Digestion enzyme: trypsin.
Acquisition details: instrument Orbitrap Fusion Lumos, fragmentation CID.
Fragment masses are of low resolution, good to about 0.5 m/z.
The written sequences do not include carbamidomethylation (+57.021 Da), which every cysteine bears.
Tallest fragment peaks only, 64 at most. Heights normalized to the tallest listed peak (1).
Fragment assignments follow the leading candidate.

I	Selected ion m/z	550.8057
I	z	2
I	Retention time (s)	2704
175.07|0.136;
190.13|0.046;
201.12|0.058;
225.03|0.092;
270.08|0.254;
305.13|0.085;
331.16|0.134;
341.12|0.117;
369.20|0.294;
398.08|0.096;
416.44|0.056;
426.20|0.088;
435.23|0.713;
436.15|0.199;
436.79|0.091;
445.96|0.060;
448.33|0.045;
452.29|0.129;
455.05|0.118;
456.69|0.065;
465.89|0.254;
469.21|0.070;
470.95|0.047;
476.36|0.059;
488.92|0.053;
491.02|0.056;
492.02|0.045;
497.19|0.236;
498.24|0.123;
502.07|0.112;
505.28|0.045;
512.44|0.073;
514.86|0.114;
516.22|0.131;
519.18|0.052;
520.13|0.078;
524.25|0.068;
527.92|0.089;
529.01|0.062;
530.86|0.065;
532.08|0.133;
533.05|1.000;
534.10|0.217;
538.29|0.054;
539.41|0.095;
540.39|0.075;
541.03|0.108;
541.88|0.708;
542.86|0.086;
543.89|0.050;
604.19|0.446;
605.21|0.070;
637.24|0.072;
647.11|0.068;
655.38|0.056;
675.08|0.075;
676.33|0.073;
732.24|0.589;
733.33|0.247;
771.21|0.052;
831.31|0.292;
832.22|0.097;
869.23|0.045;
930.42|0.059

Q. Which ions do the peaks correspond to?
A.
175.07,y1 +R
331.16,y3 +VG
604.19,y6 +GTD
732.24,y8 +GA
831.31,y9 +V
930.42,y10 +V
465.89,y10 2+
270.08,b3 +VAV
369.20,b4 +V
426.20,b5 +G
497.19,b6 +A
655.38,b8 +GT
869.23,b10 +DV
637.24,b8-H2O
341.12,a4
469.21,a6
541.88,parent-H2O 2+
605.21,y6 13C
733.33,y8 13C
832.22,y9 13C

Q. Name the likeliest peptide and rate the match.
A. {"VAVVGAGTDVGR": 0.99}

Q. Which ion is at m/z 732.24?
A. The annotation at m/z 732.24 is y8, which stands for the last 8 residues (GAGTDVGR), charge 1+.

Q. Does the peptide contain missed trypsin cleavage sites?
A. It has none.

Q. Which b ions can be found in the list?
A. b3, b4, b5, b6, b8 and b10.